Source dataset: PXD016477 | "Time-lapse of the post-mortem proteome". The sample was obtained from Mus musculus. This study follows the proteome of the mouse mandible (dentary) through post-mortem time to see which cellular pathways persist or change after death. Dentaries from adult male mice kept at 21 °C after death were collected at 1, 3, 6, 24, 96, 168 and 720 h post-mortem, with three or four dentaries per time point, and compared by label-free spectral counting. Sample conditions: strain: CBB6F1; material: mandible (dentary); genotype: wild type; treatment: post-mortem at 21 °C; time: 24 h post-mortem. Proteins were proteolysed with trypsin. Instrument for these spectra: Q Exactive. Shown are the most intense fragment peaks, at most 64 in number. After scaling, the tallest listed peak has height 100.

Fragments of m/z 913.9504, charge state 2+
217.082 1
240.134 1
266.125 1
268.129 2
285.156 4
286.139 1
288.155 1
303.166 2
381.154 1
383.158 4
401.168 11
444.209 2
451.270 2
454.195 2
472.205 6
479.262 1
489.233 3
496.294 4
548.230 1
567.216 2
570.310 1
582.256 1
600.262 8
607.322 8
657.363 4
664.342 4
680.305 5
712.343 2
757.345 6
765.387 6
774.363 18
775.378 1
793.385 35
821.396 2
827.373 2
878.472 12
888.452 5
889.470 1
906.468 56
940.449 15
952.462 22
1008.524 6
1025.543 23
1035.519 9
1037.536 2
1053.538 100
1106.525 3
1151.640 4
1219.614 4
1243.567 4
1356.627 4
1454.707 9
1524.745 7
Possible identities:
1. LLDHQGELFPSTDAQGV (0.99)
Mass error: +0.9 ppm | Share of listed intensity explained: 77% | Bonds covered: 8 of 16 | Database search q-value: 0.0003 | Source protein: Rho GTPase-activating protein 1 (Arhgap1, Q5FWK3) | Specificity: one end was not made by the enzyme | Order taken from the database: L1-H4, P10-T12, D13-A14, Q15-V17
Explained peaks: 303.166 y3 | 489.233 y5 | 774.363 y8 | 479.262 b4 | 607.322 b5 | 664.342 b6 | 793.385 b7 | 906.468 b8 | 1053.538 b9 | 1524.745 b14 | 285.156 y3-H2O | 286.139 y3-NH3 | 472.205 y5-NH3 | 757.345 y8-NH3 | 775.378 b7-H2O | 888.452 b8-H2O | 1035.519 b9-H2O | 1219.614 b11-H2O | 451.270 a4 | 765.387 a7 | 878.472 a8 | 1025.543 a9 | 217.082 internal TD | 266.125 internal HQ | 381.154 internal DHQ | 401.168 internal PSTD | 600.262 internal PSTDAQ